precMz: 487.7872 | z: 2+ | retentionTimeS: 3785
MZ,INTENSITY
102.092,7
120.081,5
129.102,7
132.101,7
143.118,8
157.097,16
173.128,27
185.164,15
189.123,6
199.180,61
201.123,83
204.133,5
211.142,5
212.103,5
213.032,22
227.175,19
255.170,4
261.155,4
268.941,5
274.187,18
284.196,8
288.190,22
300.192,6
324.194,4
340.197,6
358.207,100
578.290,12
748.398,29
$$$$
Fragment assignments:
y1-H2O 129.102
a2 199.180
y2 204.133
PGG internal 212.103
b2 227.175
y3 261.155
b3 284.196
y4-H2O 340.197
y4 358.207
y6 578.290
y8 748.398
Top candidate: LLGLGYPGGK
Confidence in the match: 0.99
Close rivals: -
Mods: none | Elemental formula: C46H75N11O12 | Monoisotopic mass: 973.5597 Da | Error: +0.2 ppm | Backbone bonds with an ion: 6 of 9

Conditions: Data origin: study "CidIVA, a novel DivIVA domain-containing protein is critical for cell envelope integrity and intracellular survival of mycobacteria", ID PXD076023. Recorded for this sample: organism: Mycobacterium smegmatis; material: cell lysate immunoprecipitate; treatment: anti-FLAG pull-down; time: 12 h growth. The sample was digested using trypsin. Fragment spectra were generated by HCD and measured on orbitrap.